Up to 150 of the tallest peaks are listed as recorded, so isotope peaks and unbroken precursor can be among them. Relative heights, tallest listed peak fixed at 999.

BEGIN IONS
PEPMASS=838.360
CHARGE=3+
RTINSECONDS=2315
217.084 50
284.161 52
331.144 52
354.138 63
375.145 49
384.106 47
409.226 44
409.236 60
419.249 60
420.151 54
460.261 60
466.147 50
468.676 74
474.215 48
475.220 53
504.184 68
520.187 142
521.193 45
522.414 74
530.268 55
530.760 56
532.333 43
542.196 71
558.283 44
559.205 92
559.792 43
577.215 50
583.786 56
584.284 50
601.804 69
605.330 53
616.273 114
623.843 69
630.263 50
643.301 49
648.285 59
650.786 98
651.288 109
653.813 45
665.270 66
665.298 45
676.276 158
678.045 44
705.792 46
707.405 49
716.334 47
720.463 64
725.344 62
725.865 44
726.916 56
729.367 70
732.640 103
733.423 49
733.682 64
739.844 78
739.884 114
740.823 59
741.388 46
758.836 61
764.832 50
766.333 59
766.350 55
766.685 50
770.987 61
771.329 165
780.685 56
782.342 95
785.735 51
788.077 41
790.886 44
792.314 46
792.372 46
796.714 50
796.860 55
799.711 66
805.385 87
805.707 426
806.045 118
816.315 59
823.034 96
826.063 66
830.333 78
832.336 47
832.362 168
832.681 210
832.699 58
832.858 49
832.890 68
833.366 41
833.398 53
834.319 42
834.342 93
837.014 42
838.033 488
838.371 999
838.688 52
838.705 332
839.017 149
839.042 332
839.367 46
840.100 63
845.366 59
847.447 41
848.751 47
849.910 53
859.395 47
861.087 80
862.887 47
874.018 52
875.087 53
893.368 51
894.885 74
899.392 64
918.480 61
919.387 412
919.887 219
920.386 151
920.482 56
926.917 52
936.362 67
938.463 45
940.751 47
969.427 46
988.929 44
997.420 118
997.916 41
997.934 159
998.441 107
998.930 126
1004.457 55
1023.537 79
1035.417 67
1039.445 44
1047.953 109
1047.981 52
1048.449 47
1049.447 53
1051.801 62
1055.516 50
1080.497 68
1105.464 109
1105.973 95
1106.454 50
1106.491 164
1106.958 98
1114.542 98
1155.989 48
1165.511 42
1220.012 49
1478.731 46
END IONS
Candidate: SDTDTGVC[Propionamide]SGTDEDPDDKNAPFR
Probability: 0.90
Modifications: propionamide on C8 | Chemical formula: C100H153N29O45S | Intensity explained: 19% | Precursor neutral mass: 2512.058 Da
Assignments: {"919.387": "y16++", "919.887": "y16++ iso1", "832.681": "precursor-NH3+++", "832.362": "y15++", "676.276": "b7", "920.386": "y16++ iso2", "520.187": "b5", "997.420": "y18++", "1047.953": "y19++", "1105.464": "y20++", "1105.973": "y20++ iso1", "648.285": "a7", "530.268": "y9++", "420.151": "internal C[Propionamide]SGT", "331.144": "internal GVC[Propionamide]", "832.858": "y15++ iso1", "1155.989": "y21++", "1048.449": "y19++ iso1", "521.193": "b5 iso1", "1039.445": "y19-NH3++", "833.366": "y15++ iso2", "847.447": "y7", "997.916": "y18++ iso1"}

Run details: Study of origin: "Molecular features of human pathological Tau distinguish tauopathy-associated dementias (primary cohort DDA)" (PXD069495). The sample was sourced from Homo sapiens. Sample conditions: material: cerebral cortex; clinical group: Alzheimer disease; extract: sarkosyl-insoluble fraction. Proteins were cut into peptides with trypsin. Source instrument: timsTOF Pro.